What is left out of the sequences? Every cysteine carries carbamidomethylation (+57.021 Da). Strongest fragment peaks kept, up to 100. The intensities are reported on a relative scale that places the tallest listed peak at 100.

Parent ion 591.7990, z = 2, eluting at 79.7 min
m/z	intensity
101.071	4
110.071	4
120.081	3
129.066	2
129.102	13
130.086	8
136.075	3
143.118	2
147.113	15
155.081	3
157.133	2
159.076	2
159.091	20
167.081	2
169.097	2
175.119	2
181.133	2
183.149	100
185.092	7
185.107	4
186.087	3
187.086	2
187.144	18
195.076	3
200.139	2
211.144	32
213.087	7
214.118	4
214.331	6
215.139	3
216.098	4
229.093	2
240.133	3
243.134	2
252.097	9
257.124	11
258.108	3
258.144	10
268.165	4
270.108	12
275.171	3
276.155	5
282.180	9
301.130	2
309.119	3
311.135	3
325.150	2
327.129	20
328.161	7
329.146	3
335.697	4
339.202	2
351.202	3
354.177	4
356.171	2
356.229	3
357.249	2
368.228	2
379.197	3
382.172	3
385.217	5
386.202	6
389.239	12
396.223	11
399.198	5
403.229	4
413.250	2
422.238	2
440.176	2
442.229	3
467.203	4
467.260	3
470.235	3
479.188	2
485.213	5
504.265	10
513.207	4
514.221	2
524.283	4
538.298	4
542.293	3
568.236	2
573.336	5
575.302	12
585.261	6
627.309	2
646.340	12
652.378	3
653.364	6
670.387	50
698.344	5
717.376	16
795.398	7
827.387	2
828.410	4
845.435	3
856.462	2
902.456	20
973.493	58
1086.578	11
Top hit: (+26.02)-EGGGWPGIQQK (85%); something else (15%)
Theoretical neutral mass: 1181.5829 Da; Backbone bonds with an ion: 8 of 10; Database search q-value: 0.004
Identified fragments: y6 670.387 | immonium W 159.091 | b4 327.129 | y1 147.113 | y1-H2O 129.102 | b3 270.108 | PGIQ internal 396.223 | y2-NH3 258.144 | b3-H2O 252.097 | y1-NH3 130.086 | b2 213.087 | a2 185.092 | y3-NH3 386.202 | y6-NH3 653.364 | a5 485.213 | y5 573.336 | y3-H2O 385.217 | PGI internal 268.165 | immonium Q 101.071 | PGIQQ internal 524.283 | b5 513.207 | y3 403.229 | y6(2+) 335.697 | b2-H2O 195.076 | y2 275.171 | b4-H2O 309.119 | y7 856.462 | GGW internal 301.130

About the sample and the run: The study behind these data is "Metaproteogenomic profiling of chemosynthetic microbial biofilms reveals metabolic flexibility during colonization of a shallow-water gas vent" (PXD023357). Experimental condition: organism: microbial mat metagenome (Epsilon- and Gammaproteobacteria); material: filamentous microbial biofilm; setting: shallow-water marine gas vent, about 3 m depth; extract: total protein, Laemmli buffer and urea, in-gel trypsin digest; method: label-free nanoLC-MS/MS, C18, Q Exactive HF, data-dependent acquisition. For digestion, trypsin was used.